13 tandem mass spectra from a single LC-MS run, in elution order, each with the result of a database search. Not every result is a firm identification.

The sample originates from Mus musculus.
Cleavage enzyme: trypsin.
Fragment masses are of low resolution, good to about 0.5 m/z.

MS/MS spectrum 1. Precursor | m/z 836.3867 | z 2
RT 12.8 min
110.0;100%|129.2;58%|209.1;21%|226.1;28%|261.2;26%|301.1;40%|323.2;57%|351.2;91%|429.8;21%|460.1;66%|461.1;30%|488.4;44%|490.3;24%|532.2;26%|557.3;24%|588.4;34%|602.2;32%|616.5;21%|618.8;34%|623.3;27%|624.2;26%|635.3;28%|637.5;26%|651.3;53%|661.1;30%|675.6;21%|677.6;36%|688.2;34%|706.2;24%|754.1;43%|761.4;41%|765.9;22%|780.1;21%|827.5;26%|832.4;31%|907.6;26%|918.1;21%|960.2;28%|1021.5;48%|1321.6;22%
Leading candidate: AAAHHYGAQC(+57.02)DKTNK - 0.90
PTMs: carbamidomethylation on C10 | Elemental formula: C69H106N24O23S | Precursor mass error: +0.3 ppm | Share of listed intensity explained: 46% | Source protein: NADH dehydrogenase [ubiquinone] 1 alpha subcomplex subunit 8 (Ndufa8, Q9DCJ5) | Position in protein: 27-41 | Species: Mus musculus | Order not shown by the fragments: A1-H4, G7-Q9, C10-D11, K12-T13, N14-K15
Assigned peaks:
mz,ion
110.0,imm. H
351.2,b4
129.2,y1-H2O
323.2,a4
651.3,b6
1021.5,y9
488.4,b5
761.4,b8-H2O
623.3,a6
907.6,b9
261.2,y2
827.5,prec-H2O++
490.3,y4
1321.6,y11

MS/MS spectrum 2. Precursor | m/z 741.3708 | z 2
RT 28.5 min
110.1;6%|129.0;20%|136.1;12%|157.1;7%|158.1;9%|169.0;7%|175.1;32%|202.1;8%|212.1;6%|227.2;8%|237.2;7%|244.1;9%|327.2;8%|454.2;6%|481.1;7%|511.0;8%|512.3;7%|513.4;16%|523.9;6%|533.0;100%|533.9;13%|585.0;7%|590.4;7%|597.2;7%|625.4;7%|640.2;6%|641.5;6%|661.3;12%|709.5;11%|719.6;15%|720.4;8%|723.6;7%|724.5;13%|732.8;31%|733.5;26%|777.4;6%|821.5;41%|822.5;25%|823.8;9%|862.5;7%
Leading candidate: NSTDSRPVSVTYR - 0.99
PTMs: none | Elemental formula: C61H100N20O23 | Precursor mass error: +0.0 ppm | Share of listed intensity explained: 56% | Order not shown by the fragments: N1-S2, S5-R6, S9-Y12
Assigned peaks:
mz,ion
533.0,y9++
821.5,y7
175.1,y1
732.8,prec-H2O++
822.5,y7 isotope
724.5,y6
661.3,b6
136.1,imm. Y
158.1,y1-NH3
202.1,b2
625.4,y5
157.1,y1-H2O
590.4,y10++
523.9,y9-H2O++

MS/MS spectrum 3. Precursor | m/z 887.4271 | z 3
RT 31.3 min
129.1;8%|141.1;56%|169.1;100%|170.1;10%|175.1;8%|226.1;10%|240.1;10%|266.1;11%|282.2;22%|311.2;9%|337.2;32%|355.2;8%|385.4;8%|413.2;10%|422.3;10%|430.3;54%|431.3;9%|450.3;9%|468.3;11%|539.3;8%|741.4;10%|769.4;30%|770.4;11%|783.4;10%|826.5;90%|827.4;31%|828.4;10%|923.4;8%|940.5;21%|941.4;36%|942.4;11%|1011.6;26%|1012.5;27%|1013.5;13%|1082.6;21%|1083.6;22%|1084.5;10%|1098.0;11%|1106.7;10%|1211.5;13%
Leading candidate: (-17.03)-QKPEENKVSSPNSPDPESPKEEPK - 0.40
Assigned peaks:
mz,ion
169.1,b3++
337.2,b3
1082.6,a10
1211.5,y22++
1098.0,y20++
226.1,y2-H2O
240.1,b2
129.1,y1-H2O

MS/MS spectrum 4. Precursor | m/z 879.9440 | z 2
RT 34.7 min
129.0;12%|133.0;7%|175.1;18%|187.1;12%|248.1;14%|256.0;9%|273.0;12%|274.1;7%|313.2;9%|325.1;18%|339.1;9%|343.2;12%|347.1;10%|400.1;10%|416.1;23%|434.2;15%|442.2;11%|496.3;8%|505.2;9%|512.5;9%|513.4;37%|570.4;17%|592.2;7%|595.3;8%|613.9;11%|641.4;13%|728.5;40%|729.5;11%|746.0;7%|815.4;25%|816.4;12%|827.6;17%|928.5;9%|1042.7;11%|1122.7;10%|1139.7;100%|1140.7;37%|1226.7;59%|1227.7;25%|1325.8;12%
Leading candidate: ADSC(+57.02)VSPNTVSQPLKR - 0.99
PTMs: carbamidomethylation on C4 | Elemental formula: C72H123N23O26S | Precursor mass error: +0.2 ppm | Share of listed intensity explained: 74% | Source protein: Nascent polypeptide-associated complex subunit alpha, muscle-specific form (Naca, P70670) | Position in protein: 572-587 | Species: Mus musculus | Order not shown by the fragments: A1-D2, P13-K15
Assigned peaks:
mz,ion
1139.7,y10
1226.7,y11
728.5,y6
513.4,y4
1140.7,y10 isotope
1227.7,y11 isotope
416.1,b4-H2O
175.1,y1
570.4,y10++
827.6,y7
434.2,b4
641.4,y5
187.1,b2
1325.8,y12
1042.7,y9
613.9,y11++
729.5,y6 isotope
1122.7,y10-NH3
928.5,y8
505.2,a5
256.0,b3-H2O
496.3,y4-NH3
274.1,b3
592.2,a6

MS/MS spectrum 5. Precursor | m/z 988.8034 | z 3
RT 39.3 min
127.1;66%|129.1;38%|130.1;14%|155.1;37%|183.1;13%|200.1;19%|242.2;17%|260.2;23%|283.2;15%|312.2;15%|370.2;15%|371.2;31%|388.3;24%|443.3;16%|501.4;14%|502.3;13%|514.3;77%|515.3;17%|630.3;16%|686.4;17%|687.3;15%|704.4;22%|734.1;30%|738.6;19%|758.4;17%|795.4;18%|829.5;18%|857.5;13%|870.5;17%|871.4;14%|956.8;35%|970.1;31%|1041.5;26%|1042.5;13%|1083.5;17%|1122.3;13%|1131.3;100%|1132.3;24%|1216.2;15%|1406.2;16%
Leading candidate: GPPGPQGLPGQPGTAGEPGRDGNPGSDGQPGR - 0.90
PTMs: none | Elemental formula: C122H190N42O45 | Precursor mass error: +0.5 ppm | Share of listed intensity explained: 51% | Source protein: Collagen alpha-1(III) chain (Col3a1, P08121) | Position in protein: 992-1023 | Species: Mus musculus | Order not shown by the fragments: P3-Q6, G7-L8, P9-P12, G13-E17, P18-D21, G22-N23, P24-D27, G28-R32
Assigned peaks:
mz,ion
1131.3,y24++
514.3,y5
127.1,a2
155.1,b2
970.1,y31+++
734.1,y15++
1041.5,y11
704.4,b8
515.3,y5 isotope
1083.5,b12
870.5,y9
686.4,b8-H2O
1216.2,y26++
312.2,y3-NH3
1042.5,y11 isotope

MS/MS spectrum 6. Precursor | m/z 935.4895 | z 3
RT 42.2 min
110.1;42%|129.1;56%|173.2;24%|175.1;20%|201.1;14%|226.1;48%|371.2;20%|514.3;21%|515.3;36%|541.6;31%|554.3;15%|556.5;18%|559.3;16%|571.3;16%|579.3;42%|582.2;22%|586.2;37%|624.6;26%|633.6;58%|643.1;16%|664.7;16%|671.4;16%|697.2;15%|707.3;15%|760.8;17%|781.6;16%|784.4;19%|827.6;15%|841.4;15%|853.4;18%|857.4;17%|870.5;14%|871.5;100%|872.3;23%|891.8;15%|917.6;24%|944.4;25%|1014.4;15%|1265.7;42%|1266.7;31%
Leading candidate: DKPKLSASEALGSAALPSHSSAISQHSK - 0.90
PTMs: none | Elemental formula: C119H198N36O42 | Precursor mass error: +0.1 ppm | Share of listed intensity explained: 46% | Source protein: Alpha-ketoglutarate dehydrogenase component 4 (Kgd4, Q9CQX8) | Position in protein: 29-56 | Species: Mus musculus | Order not shown by the fragments: D1-L5, S6-A10, L11-S13, A14-L16, P17-H19, S21-I23, S24-Q25, H26-K28
Assigned peaks:
mz,ion
633.6,y12++
129.1,y1-H2O
226.1,b2-H2O
110.1,imm. H
1265.7,y12
586.2,y5
1266.7,y12 isotope
944.4,y9
582.2,b5
514.3,b10++
371.2,y3
853.4,b18-H2O++
857.4,y8
760.8,y15++
643.1,b13++
554.3,a5

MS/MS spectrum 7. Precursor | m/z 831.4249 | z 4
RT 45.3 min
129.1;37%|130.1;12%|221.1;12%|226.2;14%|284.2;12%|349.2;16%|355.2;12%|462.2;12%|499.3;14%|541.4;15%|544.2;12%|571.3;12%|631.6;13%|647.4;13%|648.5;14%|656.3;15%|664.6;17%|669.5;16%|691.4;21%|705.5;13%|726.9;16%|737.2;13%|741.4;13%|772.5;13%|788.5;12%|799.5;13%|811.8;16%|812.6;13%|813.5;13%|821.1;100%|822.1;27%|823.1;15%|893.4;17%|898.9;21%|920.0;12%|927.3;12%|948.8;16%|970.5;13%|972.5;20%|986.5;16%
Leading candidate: ASTPKEQDLEGATVVGVPGEEQKAQTQGPSVGK - 0.90
PTMs: none | Elemental formula: C140H232N40O53 | Precursor mass error: +0.5 ppm | Share of listed intensity explained: 35% | Source protein: Microtubule-associated protein tau (Mapt, P10637) | Position in protein: 287-319 | Species: Mus musculus | Order not shown by the fragments: A1-L9, E10-V14, G16-V17, G19-K23, A24-Q27, G28-K33
Assigned peaks:
mz,ion
821.1,y16++
129.1,y1-H2O
898.9,y18++
972.5,y10
948.8,y19++
772.5,y15++
970.5,b9
544.2,y6
927.3,b27+++

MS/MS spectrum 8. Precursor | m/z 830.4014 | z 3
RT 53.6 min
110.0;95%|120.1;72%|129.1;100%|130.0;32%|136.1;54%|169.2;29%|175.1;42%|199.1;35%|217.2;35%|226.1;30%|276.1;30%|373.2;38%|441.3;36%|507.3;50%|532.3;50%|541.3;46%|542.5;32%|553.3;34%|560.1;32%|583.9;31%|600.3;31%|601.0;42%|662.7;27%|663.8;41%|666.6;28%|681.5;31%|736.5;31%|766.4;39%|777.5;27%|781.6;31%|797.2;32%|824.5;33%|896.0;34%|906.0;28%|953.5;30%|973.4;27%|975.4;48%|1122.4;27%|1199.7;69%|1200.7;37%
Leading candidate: YSFHPVEDFPAPEEYKHLQR - 0.90
PTMs: none | Elemental formula: C116H161N29O33 | Precursor mass error: +0.5 ppm | Share of listed intensity explained: 38% | Source protein: WAS/WASL-interacting protein family member 2 (Wipf2, Q6PEV3) | Position in protein: 400-419 | Species: Mus musculus | Order not shown by the fragments: Y1-D8, P10-A11, P12-E13, E14-Y15, H17-Q19
Assigned peaks:
mz,ion
110.0,imm. H
120.1,imm. F
1199.7,y9
136.1,imm. Y
975.4,b8
175.1,y1
1200.7,y9 isotope
553.3,y4
824.5,prec-H2O+++
681.5,y5
600.3,y9++
1122.4,b9
973.4,y7

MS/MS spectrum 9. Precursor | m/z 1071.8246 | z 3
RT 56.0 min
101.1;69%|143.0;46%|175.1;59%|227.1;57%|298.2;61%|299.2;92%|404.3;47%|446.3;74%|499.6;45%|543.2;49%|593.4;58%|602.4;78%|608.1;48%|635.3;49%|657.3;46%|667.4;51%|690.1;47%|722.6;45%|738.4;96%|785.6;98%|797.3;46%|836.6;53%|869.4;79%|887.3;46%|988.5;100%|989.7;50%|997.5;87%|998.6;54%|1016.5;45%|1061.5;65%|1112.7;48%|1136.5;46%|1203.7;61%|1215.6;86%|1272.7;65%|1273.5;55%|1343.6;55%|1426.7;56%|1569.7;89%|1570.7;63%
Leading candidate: VAQAFREGENTQIAEPEAC(+57.02)DQMYESLAR - 0.90
PTMs: carbamidomethylation on C19 | Elemental formula: C134H209N39O49S2 | Precursor mass error: +0.5 ppm | Share of listed intensity explained: 51% | Source protein: Ubiquinol-cytochrome c reductase complex assembly factor 2 (Uqcc2, Q9CQY6) | Position in protein: 35-62 | Species: Mus musculus | Order not shown by the fragments: V1-Q3, A4-E9, N10-T11, Q12-E15, P16-E17, Y23-E24, S25-A27
Assigned peaks:
mz,ion
988.5,b9
738.4,y6
299.2,b3
1569.7,y13
997.5,y8
869.4,y7
602.4,b11++
446.3,y4
1272.7,y10
1570.7,y13 isotope
1203.7,b11
175.1,y1
1426.7,b13-H2O
1273.5,y10 isotope
1343.6,y11
998.6,y8 isotope
1112.7,y9
143.0,a2

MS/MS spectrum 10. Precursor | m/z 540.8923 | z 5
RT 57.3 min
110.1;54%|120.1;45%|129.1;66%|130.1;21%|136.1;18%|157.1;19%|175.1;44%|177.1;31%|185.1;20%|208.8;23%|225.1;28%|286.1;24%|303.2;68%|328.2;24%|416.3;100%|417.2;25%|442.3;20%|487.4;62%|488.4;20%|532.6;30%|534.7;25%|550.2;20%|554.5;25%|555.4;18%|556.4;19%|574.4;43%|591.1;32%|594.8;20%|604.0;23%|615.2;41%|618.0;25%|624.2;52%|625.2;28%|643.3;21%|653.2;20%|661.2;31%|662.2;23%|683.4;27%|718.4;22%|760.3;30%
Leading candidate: HSFC(+57.02)EVLKDAKKPMVVLGSSALQR - 0.99
PTMs: carbamidomethylation on C4 | Elemental formula: C118H198N34O34S2 | Precursor mass error: +0.0 ppm | Share of listed intensity explained: 58% | Source protein: NADH-ubiquinone oxidoreductase 75 kDa subunit, mitochondrial (Ndufs1, Q91VD9) | Position in protein: 460-483 | Species: Mus musculus | Order not shown by the fragments: H1-S2, F3-E5, L7-V15, G18-S19
Assigned peaks:
mz,ion
416.3,y3
303.2,y2
487.4,y4
110.1,imm. H
624.2,b16+++
120.1,imm. F
175.1,y1
574.4,y5
591.1,b15+++
661.2,b5
760.3,b6
225.1,b2
417.2,y3 isotope
286.1,y2-NH3
208.8,y3++
718.4,y7
643.3,b5-H2O or y6-H2O
488.4,y4 isotope
556.4,y5-H2O

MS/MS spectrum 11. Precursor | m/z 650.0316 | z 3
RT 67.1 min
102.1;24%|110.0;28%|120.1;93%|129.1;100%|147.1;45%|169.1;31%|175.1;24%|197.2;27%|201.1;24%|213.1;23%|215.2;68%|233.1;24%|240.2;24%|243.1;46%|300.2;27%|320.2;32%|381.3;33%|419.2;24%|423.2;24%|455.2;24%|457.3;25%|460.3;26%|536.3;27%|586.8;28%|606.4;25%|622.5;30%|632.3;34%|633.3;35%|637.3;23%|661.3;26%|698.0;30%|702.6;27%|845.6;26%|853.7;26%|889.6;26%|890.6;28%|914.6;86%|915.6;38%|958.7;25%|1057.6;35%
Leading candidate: LEGFFAQKLPDLETVIK - 0.90
PTMs: none | Elemental formula: C92H146N20O26 | Precursor mass error: +0.6 ppm | Share of listed intensity explained: 46% | Order not shown by the fragments: L1-E2, F4-L9, P10-D11, L12-E13, T14-I16
Assigned peaks:
mz,ion
129.1,y1-H2O
120.1,imm. F
914.6,y8
215.2,a2
243.1,b2
147.1,y1
915.6,y8 isotope
300.2,b3
702.6,y6
853.7,y15++
460.3,y4
419.2,a4
637.3,a6

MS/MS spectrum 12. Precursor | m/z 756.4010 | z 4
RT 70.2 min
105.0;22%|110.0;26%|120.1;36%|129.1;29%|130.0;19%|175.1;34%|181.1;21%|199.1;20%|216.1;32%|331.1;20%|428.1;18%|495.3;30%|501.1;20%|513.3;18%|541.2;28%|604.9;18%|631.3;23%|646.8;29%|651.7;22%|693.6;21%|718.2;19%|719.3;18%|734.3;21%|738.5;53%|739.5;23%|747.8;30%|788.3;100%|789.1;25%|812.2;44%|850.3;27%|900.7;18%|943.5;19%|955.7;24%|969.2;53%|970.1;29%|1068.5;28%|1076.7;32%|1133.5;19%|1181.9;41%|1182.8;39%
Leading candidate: SQSASEAPLSQHTLETLLEEIKALRDR - 0.90
PTMs: none | Elemental formula: C128H216N38O46 | Precursor mass error: +0.6 ppm | Share of listed intensity explained: 49% | Source protein: Coronin-6 (Coro6, Q920M5) | Position in protein: 422-448 | Species: Mus musculus | Order not shown by the fragments: S1-Q2, S3-E6, P8-L9, S10-Q11, L14-E19, E20-D26
Assigned peaks:
mz,ion
788.3,y20+++
969.2,y16++
812.2,y21+++
1181.9,y20++
175.1,y1
216.1,b2
1076.7,b20++ or y18++
646.8,y16+++
541.2,y4-H2O
850.3,y14++
110.0,imm. H
331.1,b7++
199.1,b2-NH3
501.1,y8++
1133.5,b21++ or y19++
718.2,y18+++
900.7,y15++

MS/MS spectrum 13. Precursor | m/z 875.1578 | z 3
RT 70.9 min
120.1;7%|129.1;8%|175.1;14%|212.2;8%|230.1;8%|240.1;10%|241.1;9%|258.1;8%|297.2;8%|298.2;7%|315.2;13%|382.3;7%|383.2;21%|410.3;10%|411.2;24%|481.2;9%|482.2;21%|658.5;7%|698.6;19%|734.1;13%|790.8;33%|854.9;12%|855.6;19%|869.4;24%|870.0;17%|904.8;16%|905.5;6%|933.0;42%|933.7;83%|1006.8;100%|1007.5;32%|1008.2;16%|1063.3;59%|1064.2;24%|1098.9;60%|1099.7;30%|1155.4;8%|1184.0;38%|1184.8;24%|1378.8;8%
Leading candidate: QEGLALFGVELAPVRQQELASVLR - 0.99
PTMs: none | Elemental formula: C117H195N33O35 | Precursor mass error: +0.9 ppm | Share of listed intensity explained: 65% | Source protein: Pre-B-cell leukemia transcription factor-interacting protein 1 (Pbxip1, Q3TVI8) | Position in protein: 593-616 | Species: Mus musculus | Order not shown by the fragments: Q1-E2, V9-L11, P13-E18, L19-L23
Assigned peaks:
mz,ion
1006.8,y18++
1098.9,y20++
1063.3,y19++
933.0,y17++
1184.0,y22++
790.8,y14++ or b15++
411.2,b4-NH3
869.4,prec-H2O+++
482.2,b5-NH3
698.6,y12++
904.8,y16++
175.1,y1
734.1,y13++
315.2,b3
854.9,y15++ or b16++
240.1,b2-H2O
410.3,b4-H2O
481.2,b5-H2O
1378.8,y12-NH3
297.2,b3-H2O
230.1,a2
258.1,b2
1155.4,y21++
658.5,y6
120.1,imm. F